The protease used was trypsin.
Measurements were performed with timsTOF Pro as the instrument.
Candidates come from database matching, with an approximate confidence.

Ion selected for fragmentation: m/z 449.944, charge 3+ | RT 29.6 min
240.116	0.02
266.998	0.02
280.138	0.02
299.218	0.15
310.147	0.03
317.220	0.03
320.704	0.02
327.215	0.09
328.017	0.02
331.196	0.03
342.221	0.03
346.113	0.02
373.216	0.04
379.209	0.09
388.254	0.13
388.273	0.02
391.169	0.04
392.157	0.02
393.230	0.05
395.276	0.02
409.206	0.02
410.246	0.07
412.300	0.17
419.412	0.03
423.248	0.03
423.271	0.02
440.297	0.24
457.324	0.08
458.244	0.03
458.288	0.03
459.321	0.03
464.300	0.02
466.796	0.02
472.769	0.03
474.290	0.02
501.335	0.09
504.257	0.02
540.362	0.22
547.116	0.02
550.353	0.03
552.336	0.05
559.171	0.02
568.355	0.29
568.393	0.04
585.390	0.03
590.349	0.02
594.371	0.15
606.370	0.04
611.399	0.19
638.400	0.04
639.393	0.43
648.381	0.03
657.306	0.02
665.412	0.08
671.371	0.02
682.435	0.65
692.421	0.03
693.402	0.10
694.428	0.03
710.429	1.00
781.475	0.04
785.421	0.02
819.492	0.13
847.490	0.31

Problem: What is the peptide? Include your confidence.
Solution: RAVLQAAHIAGLK
Probability: 0.99

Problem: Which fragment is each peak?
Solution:
317.220,y(3)+
388.254,y(4)+
501.335,y(5)+
638.400,y(6)+
327.215,b(3)+
440.297,b(4)+
568.355,b(5)+
639.393,b(6)+
710.429,b(7)+
847.490,b(8)+
552.336,y(11)-NH3++
423.271,b(4)-NH3+
550.353,b(5)-H2O+
692.421,b(7)-H2O+
693.402,b(7)-NH3+
299.218,a(3)+
412.300,a(4)+
540.362,a(5)+
611.399,a(6)+
682.435,a(7)+
819.492,a(8)+
280.138,internal-AAH
379.209,internal-HIAG

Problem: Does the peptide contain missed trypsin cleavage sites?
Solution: missed=1; after R1.

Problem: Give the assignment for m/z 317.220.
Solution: That peak, m/z 317.220, is y(3)+: the last 3 residues (GLK), charge 1+.